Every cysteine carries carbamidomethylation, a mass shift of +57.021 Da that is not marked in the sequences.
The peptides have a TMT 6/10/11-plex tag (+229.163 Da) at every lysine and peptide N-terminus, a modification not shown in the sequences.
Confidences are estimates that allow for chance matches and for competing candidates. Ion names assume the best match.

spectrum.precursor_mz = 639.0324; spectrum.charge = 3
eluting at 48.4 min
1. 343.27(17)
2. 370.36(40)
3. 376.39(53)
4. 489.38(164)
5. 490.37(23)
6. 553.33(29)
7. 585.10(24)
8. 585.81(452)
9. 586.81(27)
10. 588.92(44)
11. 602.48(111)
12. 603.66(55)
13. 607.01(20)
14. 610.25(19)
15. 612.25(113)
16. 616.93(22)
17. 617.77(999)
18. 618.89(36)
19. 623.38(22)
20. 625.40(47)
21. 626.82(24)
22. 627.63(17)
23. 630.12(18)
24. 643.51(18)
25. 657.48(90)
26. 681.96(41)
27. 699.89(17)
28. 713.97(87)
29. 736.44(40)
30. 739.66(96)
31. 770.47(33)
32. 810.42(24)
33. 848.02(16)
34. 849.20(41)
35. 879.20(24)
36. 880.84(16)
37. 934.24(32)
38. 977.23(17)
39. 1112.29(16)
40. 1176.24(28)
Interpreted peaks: 376.39 [y1 +K], 602.48 [y3 +LL], 739.66 [y4 +H], 370.36 [y4++], 810.42 [y5 +A], 736.44 [b5], 553.33 [b8++ +LQQ], 588.92 [b9++ +A], 657.48 [b10++ +H], 713.97 [b11++ +L], 770.47 [b12++ +L], 489.38 [y2 or b7++], 603.66 [y3 isotope]
Proposed peptide: NSSM[Oxidation]ALQQAHLLK
Confidence: 0.99
Formula: C77[13C]8H145N21[15N]2O24S | Mass error: -0.5 ppm | Share of listed intensity explained: 29% | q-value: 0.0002 | Protein: Huntingtin (HTT, P42858) | Position in protein: 619-631 | Species: Homo sapiens

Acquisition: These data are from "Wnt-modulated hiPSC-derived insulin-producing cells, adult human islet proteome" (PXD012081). The sample is from Homo sapiens. Proteins were cut into peptides with trypsin. Instrument = Orbitrap Fusion; fragmentation = CID. Expect fragment mass errors of up to 0.5 m/z.